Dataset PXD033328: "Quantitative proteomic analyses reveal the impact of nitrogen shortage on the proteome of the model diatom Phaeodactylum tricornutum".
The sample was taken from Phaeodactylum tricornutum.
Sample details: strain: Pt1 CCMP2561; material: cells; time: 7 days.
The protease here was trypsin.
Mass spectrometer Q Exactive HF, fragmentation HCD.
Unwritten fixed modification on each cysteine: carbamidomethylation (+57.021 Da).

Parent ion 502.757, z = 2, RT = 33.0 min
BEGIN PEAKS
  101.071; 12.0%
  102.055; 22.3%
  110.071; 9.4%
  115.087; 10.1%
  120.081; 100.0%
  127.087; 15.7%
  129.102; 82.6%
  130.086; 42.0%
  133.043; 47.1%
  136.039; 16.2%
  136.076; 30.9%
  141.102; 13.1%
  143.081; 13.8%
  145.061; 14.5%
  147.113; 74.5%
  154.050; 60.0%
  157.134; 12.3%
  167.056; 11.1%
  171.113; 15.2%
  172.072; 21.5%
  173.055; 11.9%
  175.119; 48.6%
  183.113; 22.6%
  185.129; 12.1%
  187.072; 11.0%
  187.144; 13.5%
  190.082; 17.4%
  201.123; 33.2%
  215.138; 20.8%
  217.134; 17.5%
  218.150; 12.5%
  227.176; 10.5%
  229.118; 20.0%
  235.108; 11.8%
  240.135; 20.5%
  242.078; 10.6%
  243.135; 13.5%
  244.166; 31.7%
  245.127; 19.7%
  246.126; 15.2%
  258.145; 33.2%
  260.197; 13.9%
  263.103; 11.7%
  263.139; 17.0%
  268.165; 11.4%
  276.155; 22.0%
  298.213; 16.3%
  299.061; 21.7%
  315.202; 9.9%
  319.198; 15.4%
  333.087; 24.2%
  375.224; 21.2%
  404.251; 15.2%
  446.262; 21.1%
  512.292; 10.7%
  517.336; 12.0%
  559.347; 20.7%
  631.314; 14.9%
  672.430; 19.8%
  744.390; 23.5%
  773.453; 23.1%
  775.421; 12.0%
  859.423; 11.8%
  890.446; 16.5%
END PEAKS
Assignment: DGCILAVEK (confidence 99%)
Mods: only the fixed ones
Molecular formula: C42H73N11O15S
Matched intensity: 33%
Bonds covered: 7 of 8
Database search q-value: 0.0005
Protein: Uncharacterized protein (PTTT1_LOCUS7351, A0A8J9S3F7)
Species: Phaeodactylum tricornutum
Neutral mass: 1003.499 Da
Stretches of unproven order: D1-G2
Peak labels:
- 129.102: y1-H2O
- 147.113: y1
- 133.043: immonium C(cam)
- 130.086: y1-NH3
- 258.145: y2-H2O
- 333.087: b3
- 102.055: immonium E
- 276.155: y2
- 375.224: y3
- 446.262: y4
- 559.347: y5
- 672.430: y6
- 298.213: int(ILA)
- 145.061: a2
- 173.055: b2
Likely interfering peptide: IDEELGSLK (2+), giving b2 229.118, y2 260.197, y4 404.251, y5 517.336, y7 775.421, y8 890.446